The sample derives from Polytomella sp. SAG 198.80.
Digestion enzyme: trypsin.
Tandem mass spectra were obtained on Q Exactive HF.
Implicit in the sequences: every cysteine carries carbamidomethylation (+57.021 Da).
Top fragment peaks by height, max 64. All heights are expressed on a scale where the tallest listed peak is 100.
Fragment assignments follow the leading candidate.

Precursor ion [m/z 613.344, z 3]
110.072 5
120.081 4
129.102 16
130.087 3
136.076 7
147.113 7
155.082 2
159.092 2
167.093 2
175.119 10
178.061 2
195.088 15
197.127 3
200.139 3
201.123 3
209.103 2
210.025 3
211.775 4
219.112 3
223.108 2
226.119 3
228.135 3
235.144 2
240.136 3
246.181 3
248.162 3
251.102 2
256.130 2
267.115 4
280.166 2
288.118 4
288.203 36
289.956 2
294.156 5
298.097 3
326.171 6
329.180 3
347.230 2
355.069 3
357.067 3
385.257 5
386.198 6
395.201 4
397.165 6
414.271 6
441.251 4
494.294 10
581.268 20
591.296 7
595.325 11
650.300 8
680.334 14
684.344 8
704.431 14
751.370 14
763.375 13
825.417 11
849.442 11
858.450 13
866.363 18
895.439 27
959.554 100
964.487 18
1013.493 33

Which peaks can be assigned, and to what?
- 147.113: y1 +K
- 246.181: y2 +V
- 347.230: y3 +T
- 494.294: y4 +F
- 704.431: y6 +PI
- 959.554: y9 +PGT
- 195.088: b2 +GH
- 294.156: b3 +V
- 395.201: b4 +T
- 581.268: b6 +AD
- 680.334: b7 +V
- 751.370: b8 +A
- 129.102: y1-H2O
- 130.087: y1-NH3
- 167.093: a2
- 256.130: internal PGT
- 288.118: internal TAD
- 110.072: Imm-H
- 120.081: Imm-F

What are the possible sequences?
- GHVTADVAKPGTPIFTVK 0.99

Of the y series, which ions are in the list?
y1, y2, y3, y4, y6 and y9.

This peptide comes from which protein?
SNU114 homolog (PPAR00522_LOCUS5421, A0A7S0YGH6, Polytomella parva), residues 439 to 456.